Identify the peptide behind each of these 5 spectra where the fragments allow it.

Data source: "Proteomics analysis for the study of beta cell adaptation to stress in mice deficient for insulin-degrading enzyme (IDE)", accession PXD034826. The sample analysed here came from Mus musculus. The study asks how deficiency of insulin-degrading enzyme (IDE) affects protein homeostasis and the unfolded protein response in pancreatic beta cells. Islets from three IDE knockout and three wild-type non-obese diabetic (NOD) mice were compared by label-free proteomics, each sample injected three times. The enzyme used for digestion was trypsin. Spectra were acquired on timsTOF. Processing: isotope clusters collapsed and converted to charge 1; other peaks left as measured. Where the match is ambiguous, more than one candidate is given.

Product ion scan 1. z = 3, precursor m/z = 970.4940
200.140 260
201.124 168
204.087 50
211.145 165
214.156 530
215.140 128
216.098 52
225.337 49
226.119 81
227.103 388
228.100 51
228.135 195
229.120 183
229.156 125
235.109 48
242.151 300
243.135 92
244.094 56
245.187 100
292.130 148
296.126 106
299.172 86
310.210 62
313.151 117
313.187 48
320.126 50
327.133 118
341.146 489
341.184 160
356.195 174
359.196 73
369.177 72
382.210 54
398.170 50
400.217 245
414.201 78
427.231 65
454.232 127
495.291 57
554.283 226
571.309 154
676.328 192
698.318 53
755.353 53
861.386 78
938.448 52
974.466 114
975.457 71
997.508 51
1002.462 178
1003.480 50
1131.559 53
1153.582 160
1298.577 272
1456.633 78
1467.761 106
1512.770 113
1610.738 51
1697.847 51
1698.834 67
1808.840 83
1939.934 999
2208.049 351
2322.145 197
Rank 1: NIQVDEANLLTWQGLIVPDNPPYD[Carbamidomethyl]K
Confidence: doubtful, 35%
Assignments:
200.140 260 a2
201.124 168 none
204.087 50 none
211.145 165 none
214.156 530 none
215.140 128 none
216.098 52 none
225.337 49 none
226.119 81 none
227.103 388 none
228.100 51 none
228.135 195 b2
229.120 183 none
229.156 125 none
235.109 48 none
242.151 300 none
243.135 92 none
244.094 56 none
245.187 100 none
292.130 148 none
296.126 106 none
299.172 86 none
310.210 62 none
313.151 117 none
313.187 48 none
320.126 50 none
327.133 118 none
341.146 489 none
341.184 160 none
356.195 174 b3
359.196 73 none
369.177 72 none
382.210 54 none
398.170 50 none
400.217 245 none
414.201 78 none
427.231 65 none
454.232 127 none
495.291 57 none
554.283 226 none
571.309 154 none
676.328 192 y5
698.318 53 none
755.353 53 none
861.386 78 none
938.448 52 none
974.466 114 none
975.457 71 none
997.508 51 b9
1002.462 178 y8
1003.480 50 none
1131.559 53 none
1153.582 160 none
1298.577 272 none
1456.633 78 none
1467.761 106 none
1512.770 113 y13
1610.738 51 none
1697.847 51 none
1698.834 67 y14
1808.840 83 none
1939.934 999 none
2208.049 351 none
2322.145 197 y20-H2O

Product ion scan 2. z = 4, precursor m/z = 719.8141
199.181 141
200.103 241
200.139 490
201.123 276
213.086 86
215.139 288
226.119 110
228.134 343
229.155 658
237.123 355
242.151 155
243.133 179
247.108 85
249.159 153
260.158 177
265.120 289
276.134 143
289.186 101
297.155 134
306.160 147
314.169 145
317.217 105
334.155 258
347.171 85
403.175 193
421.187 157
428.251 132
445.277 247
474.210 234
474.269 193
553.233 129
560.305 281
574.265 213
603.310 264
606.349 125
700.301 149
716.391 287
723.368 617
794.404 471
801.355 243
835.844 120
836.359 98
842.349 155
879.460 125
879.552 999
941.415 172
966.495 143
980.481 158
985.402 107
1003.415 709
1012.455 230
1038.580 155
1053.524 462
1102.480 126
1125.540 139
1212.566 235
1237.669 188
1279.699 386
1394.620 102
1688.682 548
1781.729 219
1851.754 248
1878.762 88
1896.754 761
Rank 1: YTYGPGATTIYPAAGGSDDWAYDQGIK with a calcium ion in place of two protons (+37.947 Da); the site is not settled
Confidence: tentative, 40%
Assignments:
199.181 141 none
200.103 241 internal-AAG
200.139 490 none
201.123 276 none
213.086 86 none
215.139 288 none
226.119 110 internal-PGA
228.134 343 none
229.155 658 none
237.123 355 a2
242.151 155 none
243.133 179 none
247.108 85 b2-H2O
249.159 153 none
260.158 177 none
265.120 289 b2
276.134 143 none
289.186 101 none
297.155 134 internal-PAAG
306.160 147 none
314.169 145 none
317.217 105 y3
334.155 258 none
347.171 85 none
403.175 193 none
421.187 157 internal-WAY
428.251 132 y4-NH3
445.277 247 y4
474.210 234 none
474.269 193 none
553.233 129 none
560.305 281 y5
574.265 213 none
603.310 264 none
606.349 125 none
700.301 149 none
716.391 287 none
723.368 617 y6
794.404 471 y7
801.355 243 none
835.844 120 y16-H2O^2+
836.359 98 none
842.349 155 none
879.460 125 none
879.552 999 none
941.415 172 none
966.495 143 none
980.481 158 y8
985.402 107 none
1003.415 709 none
1012.455 230 none
1038.580 155 none
1053.524 462 none
1102.480 126 none
1125.540 139 none
1212.566 235 none
1237.669 188 none
1279.699 386 none
1394.620 102 none
1688.682 548 y16
1781.729 219 b18
1851.754 248 y17
1878.762 88 b19-H2O
1896.754 761 b19

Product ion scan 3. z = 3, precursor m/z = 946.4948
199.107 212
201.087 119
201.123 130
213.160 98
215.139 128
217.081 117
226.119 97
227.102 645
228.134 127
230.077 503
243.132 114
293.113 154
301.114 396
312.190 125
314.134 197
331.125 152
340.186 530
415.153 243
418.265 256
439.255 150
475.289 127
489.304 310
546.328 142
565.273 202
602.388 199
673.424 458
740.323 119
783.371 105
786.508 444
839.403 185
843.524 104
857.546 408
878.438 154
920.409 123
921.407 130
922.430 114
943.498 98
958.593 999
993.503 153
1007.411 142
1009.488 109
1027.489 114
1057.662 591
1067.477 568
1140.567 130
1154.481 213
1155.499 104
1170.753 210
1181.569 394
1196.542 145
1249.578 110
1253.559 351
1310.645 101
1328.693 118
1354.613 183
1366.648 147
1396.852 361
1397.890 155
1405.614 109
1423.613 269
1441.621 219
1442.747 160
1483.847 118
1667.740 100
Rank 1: NDANPETH[Carbamidomethyl]AFVTSPEIVTALAIAGTLK
Confidence: tentative, 55%
Close rivals: NDANPE[Carbamidomethyl]THAFVTSPEIVTALAIAGTLK (doubtful, 20%)
Assignments for the first candidate:
199.107 212 internal-PE-CO
201.087 119 none
201.123 130 y4-NH3^2+
213.160 98 internal-IV
215.139 128 internal-TL
217.081 117 none
226.119 97 none
227.102 645 internal-PE
228.134 127 none
230.077 503 b2
243.132 114 internal-EI
293.113 154 none
301.114 396 b3
312.190 125 none
314.134 197 internal-SPE
331.125 152 none
340.186 530 internal-PEI
415.153 243 b4
418.265 256 y4
439.255 150 internal-PEIV
475.289 127 none
489.304 310 y5
546.328 142 none
565.273 202 none
602.388 199 y6
673.424 458 y7
740.323 119 none
783.371 105 none
786.508 444 y8
839.403 185 none
843.524 104 none
857.546 408 y9
878.438 154 none
920.409 123 none
921.407 130 none
922.430 114 none
943.498 98 none
958.593 999 y10
993.503 153 none
1007.411 142 b9
1009.488 109 none
1027.489 114 none
1057.662 591 y11
1067.477 568 none
1140.567 130 none
1154.481 213 b10
1155.499 104 none
1170.753 210 y12
1181.569 394 none
1196.542 145 none
1249.578 110 none
1253.559 351 b11
1310.645 101 none
1328.693 118 none
1354.613 183 b12
1366.648 147 none
1396.852 361 y14
1397.890 155 none
1405.614 109 none
1423.613 269 b13-H2O
1441.621 219 b13
1442.747 160 none
1483.847 118 y15
1667.740 100 b15

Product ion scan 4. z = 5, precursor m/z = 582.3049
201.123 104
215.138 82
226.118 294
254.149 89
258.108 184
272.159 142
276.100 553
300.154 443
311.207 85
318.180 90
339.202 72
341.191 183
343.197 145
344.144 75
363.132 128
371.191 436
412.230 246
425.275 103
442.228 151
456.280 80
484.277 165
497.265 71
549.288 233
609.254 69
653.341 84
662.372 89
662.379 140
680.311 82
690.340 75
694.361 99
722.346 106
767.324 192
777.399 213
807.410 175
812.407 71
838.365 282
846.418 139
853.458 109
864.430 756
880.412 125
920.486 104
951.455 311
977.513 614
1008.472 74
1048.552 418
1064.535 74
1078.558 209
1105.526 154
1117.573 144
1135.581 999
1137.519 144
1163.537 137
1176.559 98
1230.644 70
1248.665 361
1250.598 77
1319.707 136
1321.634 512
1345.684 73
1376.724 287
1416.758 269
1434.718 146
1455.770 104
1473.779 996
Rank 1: IADALASAAGHLDDLPGALSALSDLHAH[Carbamidomethyl]K
Confidence: leaning, 70%
Assignments:
201.123 104 internal-LS
215.138 82 none
226.118 294 internal-PGA
254.149 89 none
258.108 184 internal-ADA
272.159 142 a3
276.100 553 none
300.154 443 b3
311.207 85 none
318.180 90 none
339.202 72 internal-LPGA
341.191 183 y2
343.197 145 a4
344.144 75 internal-LDD
363.132 128 none
371.191 436 b4
412.230 246 y3
425.275 103 none
442.228 151 none
456.280 80 a5
484.277 165 b5
497.265 71 none
549.288 233 y4
609.254 69 none
653.341 84 none
662.372 89 y5
662.379 140 none
680.311 82 none
690.340 75 none
694.361 99 none
722.346 106 none
767.324 192 none
777.399 213 y6
807.410 175 none
812.407 71 none
838.365 282 none
846.418 139 y7-H2O
853.458 109 none
864.430 756 y7
880.412 125 none
920.486 104 none
951.455 311 none
977.513 614 y8
1008.472 74 none
1048.552 418 y9
1064.535 74 none
1078.558 209 none
1105.526 154 none
1117.573 144 y10-H2O
1135.581 999 y10
1137.519 144 none
1163.537 137 none
1176.559 98 none
1230.644 70 y11-H2O
1248.665 361 y11
1250.598 77 none
1319.707 136 y12
1321.634 512 b14
1345.684 73 none
1376.724 287 y13
1416.758 269 none
1434.718 146 b15
1455.770 104 y14-H2O
1473.779 996 y14

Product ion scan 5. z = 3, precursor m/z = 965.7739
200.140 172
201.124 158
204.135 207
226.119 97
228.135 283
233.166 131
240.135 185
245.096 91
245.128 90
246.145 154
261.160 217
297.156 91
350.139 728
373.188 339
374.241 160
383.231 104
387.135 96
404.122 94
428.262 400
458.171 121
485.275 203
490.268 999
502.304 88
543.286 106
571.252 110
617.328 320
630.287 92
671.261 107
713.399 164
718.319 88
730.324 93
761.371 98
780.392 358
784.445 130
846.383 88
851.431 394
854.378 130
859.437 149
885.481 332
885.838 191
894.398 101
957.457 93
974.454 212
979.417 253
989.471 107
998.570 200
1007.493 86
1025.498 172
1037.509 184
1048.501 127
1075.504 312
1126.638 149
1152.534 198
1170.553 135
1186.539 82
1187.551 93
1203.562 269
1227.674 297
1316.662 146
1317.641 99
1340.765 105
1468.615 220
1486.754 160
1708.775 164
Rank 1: unidentified